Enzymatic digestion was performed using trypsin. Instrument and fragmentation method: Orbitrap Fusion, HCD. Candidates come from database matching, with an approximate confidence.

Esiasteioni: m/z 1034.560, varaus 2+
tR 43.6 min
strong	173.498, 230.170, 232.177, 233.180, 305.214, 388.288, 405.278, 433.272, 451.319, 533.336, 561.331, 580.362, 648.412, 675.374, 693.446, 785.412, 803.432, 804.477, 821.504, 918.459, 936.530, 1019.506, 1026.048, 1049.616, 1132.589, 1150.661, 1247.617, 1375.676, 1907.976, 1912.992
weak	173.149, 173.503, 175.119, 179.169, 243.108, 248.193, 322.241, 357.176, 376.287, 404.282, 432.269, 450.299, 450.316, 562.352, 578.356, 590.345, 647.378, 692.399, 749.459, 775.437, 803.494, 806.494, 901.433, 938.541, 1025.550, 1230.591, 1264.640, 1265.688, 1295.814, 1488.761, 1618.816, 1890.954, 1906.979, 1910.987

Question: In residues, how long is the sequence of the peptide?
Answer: It has 12 residues.

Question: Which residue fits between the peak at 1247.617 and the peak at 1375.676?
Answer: The gap comes to 128.059. The residue that fits is glutamine (Q), residue mass 128.059.

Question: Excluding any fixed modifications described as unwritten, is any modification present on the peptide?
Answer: The answer is yes: a TMTpro tag on the N-terminus and a TMTpro tag on K12.

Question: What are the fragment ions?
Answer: int. QN at 243.108; tag ion at 305.214; int. LDQ at 357.176; a1 at 405.278; b1 at 433.272; y1 at 451.319; a2 at 533.336; b2 at 561.331; y2-H2O at 562.352; y2 at 580.362; a3 at 647.378; b3 at 675.374; y3 at 693.446; a4 at 775.437; b4 at 803.432; y4-H2O at 803.494; y4-NH3 at 804.477; y4 at 821.504; b5-NH3 at 901.433; b5 at 918.459; y5 at 936.530; b6 at 1019.506; parent-H2O^2 at 1025.550; parent-NH3^2 at 1026.048; y6 at 1049.616; b7 at 1132.589; y7 at 1150.661; b8-NH3 at 1230.591; b8 at 1247.617; y8 at 1265.688; b9 at 1375.676; b10 at 1488.761; y11-NH3 at 1618.816

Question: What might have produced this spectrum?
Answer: [TMTpro]-QQNQDTLDQLEK[TMTpro]
Conf.: very strong
Runners-up: none close

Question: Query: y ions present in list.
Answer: y1, y2, y3, y4, y5, y6, y7 and y8.

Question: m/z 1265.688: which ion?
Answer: That peak, m/z 1265.688, is y8: the last 8 residues (DTLDQLEK), charge 1+.

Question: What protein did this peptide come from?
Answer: Golgin subfamily A member 2 (Golga2, Q62839), residues 185 to 196.